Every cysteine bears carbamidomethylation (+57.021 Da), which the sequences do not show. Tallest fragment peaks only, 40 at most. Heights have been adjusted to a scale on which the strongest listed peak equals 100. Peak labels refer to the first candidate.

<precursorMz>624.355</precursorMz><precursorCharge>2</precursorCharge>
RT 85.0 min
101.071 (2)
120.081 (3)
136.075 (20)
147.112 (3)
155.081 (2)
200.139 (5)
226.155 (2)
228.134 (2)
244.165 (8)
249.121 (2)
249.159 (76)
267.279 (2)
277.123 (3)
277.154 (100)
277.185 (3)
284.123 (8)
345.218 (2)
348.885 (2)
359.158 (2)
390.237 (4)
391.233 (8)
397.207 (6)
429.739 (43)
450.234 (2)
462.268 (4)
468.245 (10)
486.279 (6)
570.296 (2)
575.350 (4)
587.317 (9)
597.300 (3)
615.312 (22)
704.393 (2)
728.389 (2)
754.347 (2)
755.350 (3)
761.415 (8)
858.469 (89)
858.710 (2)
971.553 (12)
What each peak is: 147.112 (y1 +K) | 244.165 (y2 +P) | 391.233 (y3 +F) | 462.268 (y4 +A) | 575.350 (y5 +L) | 704.393 (y6 +E) | 761.415 (y7 +G) | 858.469 (y8 +P) | 429.739 (y8^2) | 971.553 (y9 +I) | 486.279 (y9^2) | 277.154 (b2 +LY) | 390.237 (b3 +I) | 226.155 (y2-H2O) | 249.159 (a2) | 155.081 (int(PG)) | 284.123 (int(PGE)) | 397.207 (int(IPGE)) | 468.245 (int(PGELA)) | 615.312 (int(PGELAF)) | 120.081 (Imm-F) | 136.075 (Imm-Y)
Best hit: LYIPGELAFPK
Reliability: very high
Matched intensity: 90%
Bonds covered: 9 of 10
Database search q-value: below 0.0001
Species: Marchantia polymorpha
Neutral mass: 1246.695 Da
Order not shown by the fragments: L1-Y2

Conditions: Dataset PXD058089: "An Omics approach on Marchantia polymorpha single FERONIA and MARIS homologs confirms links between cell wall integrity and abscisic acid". The sample was taken from Marchantia polymorpha. Experimental condition: run type: fraction series; material: thallus with rhizoids; pooled conditions: Tak-1, Tak-2, Mpfer-1, Mpmri-1; extract: strong cation exchange fractionation; fraction: SCX fraction 8. The proteins had been digested by trypsin. Which instrument and fragmentation? Q Exactive Plus and HCD.